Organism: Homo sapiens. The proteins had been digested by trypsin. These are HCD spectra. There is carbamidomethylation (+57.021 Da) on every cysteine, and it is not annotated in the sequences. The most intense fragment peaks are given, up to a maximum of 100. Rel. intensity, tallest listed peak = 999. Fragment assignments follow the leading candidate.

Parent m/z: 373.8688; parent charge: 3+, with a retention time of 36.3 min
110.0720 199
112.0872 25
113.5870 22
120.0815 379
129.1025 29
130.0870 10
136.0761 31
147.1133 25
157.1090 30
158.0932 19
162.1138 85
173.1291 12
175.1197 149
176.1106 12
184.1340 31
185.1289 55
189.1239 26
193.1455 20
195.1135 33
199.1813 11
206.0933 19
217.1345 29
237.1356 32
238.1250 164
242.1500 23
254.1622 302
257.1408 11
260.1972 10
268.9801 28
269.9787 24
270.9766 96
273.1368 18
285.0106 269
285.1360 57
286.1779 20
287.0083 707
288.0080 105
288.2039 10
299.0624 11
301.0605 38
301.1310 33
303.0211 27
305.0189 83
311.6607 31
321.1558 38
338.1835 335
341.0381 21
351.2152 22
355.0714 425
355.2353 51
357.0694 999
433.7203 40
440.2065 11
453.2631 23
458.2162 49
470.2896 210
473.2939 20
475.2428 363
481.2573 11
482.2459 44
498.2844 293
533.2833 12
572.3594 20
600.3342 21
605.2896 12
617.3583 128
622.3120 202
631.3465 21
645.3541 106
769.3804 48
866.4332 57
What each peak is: y1 (175.12), y2 (338.18), y3 (475.24), y3++ (238.13), y4 (622.31), y4++ (311.66), y5 (769.38), y6 (866.43), y6++ (433.72), y7++ (482.25), b2 (254.16), b3 (351.22), b3++ (176.11), b4 (498.28), b5 (645.35), y1-H2O (157.11), y1-NH3 (158.09), y2-NH3 (321.16), y3-NH3 (458.22), y4-NH3 (605.29), b2-NH3 (237.14), b4-NH3 (481.26), a4 (470.29), a5 (617.36), internal PP (195.11), internal FH-CO (257.14), internal HY-CO (273.14), internal FH (285.14), internal HY (301.13), imm(H) (110.07), imm(R-NH3) (112.09), imm(F) (120.08), imm(Y) (136.08)
Best candidate: RPPFFHYR
Posterior probability: 99%
Chemical formula: C55H74N16O10; Calculated monoisotopic mass: 1118.5774 Da; Mass error: +6.4 ppm; Cleavages seen: 7 of 7; Source protein: NADPH oxidase 5 (NOX5, Q96PH1); Residues: 465-472; Order not fixed by the main ion series: none